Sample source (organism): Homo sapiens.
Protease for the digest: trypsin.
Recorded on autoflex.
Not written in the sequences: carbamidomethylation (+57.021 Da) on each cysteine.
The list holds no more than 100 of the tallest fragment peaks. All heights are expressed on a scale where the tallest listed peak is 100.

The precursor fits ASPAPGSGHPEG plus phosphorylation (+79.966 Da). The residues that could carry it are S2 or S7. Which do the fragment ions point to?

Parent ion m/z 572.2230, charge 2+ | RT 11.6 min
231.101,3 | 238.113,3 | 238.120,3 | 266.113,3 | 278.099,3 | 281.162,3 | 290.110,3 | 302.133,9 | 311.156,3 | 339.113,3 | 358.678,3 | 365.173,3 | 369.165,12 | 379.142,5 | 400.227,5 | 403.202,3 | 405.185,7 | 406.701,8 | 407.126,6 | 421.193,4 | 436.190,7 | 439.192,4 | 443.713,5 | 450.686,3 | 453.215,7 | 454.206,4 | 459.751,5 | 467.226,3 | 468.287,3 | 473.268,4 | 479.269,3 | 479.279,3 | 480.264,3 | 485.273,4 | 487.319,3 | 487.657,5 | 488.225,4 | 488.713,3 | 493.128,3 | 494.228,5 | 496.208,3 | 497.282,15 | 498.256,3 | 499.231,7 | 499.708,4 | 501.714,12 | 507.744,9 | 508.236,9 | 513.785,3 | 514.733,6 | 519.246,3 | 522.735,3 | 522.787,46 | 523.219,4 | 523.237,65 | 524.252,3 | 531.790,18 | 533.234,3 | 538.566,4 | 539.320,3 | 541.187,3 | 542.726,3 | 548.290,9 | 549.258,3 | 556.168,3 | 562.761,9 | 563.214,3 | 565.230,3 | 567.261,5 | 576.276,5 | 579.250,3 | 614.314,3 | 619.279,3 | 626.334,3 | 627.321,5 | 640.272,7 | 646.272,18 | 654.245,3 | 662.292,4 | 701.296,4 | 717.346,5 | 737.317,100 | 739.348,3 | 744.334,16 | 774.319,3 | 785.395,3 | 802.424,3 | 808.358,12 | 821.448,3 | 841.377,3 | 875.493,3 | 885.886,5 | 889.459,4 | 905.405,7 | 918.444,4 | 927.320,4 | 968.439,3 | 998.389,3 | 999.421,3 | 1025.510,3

Answer: S2 (AS(ph)PAPGSGHPEG). Evidence: y8++ at 369.165, y8 at 737.317 and y9 at 808.358. Fits S2. Does not fit S7.

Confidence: confident
Peak assignments:
238.120 → b3-H3PO4
302.133 → y3
369.165 → y8++
407.126 → b4
436.190 → internal PGSGH
439.192 → y4
453.215 → y10++
467.226 → internal PAPGSG
496.208 → y5
523.237 → precursor-H3PO4++
563.214 → precursor-H2O++
565.230 → y6-H2O
640.272 → y7
737.317 → y8
744.334 → b9-H3PO4
808.358 → y9
905.405 → y10